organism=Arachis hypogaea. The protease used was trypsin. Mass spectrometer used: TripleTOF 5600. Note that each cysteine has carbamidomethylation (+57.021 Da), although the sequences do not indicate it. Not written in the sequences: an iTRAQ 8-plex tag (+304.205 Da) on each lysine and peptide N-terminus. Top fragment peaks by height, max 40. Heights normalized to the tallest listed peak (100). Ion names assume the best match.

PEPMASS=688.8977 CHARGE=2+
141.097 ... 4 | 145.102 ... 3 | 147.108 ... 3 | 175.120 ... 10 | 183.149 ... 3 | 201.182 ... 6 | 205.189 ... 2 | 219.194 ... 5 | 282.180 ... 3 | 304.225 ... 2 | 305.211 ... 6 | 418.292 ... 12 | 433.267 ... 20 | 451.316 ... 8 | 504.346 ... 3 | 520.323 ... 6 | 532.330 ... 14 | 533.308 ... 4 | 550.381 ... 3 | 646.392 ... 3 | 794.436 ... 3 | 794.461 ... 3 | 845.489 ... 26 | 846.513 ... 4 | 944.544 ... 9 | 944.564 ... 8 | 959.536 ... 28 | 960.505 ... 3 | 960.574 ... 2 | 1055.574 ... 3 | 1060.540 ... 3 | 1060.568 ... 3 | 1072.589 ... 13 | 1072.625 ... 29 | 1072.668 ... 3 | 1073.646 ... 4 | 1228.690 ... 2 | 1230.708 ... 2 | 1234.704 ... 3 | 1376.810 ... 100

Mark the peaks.
parent 1376.810 | y7 845.489 | b1 433.267 | b2 532.330 | y1 175.120 | y8 944.564 | tag ion 305.211 | b7 1073.646 | a2 504.346 | int PIA 282.180 | b6 960.574

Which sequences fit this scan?
QVPIAFLER, 99%

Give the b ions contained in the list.
b1, b2, b6 and b7.